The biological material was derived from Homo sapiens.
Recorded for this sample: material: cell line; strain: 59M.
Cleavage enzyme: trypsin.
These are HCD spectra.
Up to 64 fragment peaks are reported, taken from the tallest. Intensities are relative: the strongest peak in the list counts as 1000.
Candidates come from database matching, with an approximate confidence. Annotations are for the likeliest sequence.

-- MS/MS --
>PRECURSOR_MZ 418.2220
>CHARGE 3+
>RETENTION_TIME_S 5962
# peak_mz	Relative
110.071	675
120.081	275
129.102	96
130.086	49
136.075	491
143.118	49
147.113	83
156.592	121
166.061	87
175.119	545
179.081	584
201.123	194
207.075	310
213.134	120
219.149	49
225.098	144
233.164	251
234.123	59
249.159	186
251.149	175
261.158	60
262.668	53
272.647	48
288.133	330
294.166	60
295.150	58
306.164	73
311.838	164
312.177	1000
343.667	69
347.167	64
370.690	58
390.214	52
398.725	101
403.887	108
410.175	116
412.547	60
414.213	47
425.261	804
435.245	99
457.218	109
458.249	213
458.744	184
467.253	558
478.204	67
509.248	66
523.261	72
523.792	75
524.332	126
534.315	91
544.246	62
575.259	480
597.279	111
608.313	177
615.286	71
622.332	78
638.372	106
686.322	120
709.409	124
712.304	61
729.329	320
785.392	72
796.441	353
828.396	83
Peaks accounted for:
175.119,y1
312.177,y2
156.592,y2++
425.261,y3
213.134,y3++
524.332,y4
262.668,y4++
638.372,y5
709.409,y6
796.441,y7
398.725,y7++
467.253,y8++
311.838,y8+++
523.792,y9++
207.075,b1
457.218,b3
544.246,b4
615.286,b5
729.329,b6
828.396,b7
294.166,y2-H2O
295.150,y2-NH3
390.214,y7-NH3++
458.249,y8-H2O++
458.744,y8-NH3++
597.279,b5-H2O
712.304,b6-NH3
179.081,a1
412.547,precursor-NH3+++
225.098,internal-HS
251.149,internal-IH
410.175,internal-HSAN
110.071,Imm-H
136.075,Imm-Y
Top candidate: (carb)-YIHSANVLHR (confidence 0.99)
Calculated monoisotopic mass: 1251.6473 Da
Explained intensity: 70%
Bonds covered: 9 of 9
Order taken from the database: none